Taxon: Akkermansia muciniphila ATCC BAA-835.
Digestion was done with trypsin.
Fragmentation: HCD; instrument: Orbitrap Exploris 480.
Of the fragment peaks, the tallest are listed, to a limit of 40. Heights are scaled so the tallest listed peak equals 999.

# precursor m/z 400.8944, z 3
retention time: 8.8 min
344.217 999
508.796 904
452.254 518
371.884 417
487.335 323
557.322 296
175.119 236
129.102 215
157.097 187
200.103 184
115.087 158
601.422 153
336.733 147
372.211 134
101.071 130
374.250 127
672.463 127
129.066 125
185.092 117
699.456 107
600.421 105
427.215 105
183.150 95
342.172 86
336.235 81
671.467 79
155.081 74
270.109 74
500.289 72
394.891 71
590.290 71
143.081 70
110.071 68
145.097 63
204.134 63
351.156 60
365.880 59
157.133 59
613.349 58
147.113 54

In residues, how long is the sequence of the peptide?
10 amino acid residues.

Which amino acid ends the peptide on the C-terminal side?
Residue: arginine (R).

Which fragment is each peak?
157.097 → a2
175.119 → y1
185.092 → b2
344.217 → y5^2
371.884 → y9^3
394.891 → precursor-H2O^3
452.254 → y7^2
508.796 → y8^2
557.322 → y9^2

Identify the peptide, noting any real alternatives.
SPLTDKRVER
Confidence: 99%
Likely co-fragmented peptide: GAAIIKAR [z=2] - b2 129.066, b3 200.103, y3 374.250, y4 487.335, y5 600.421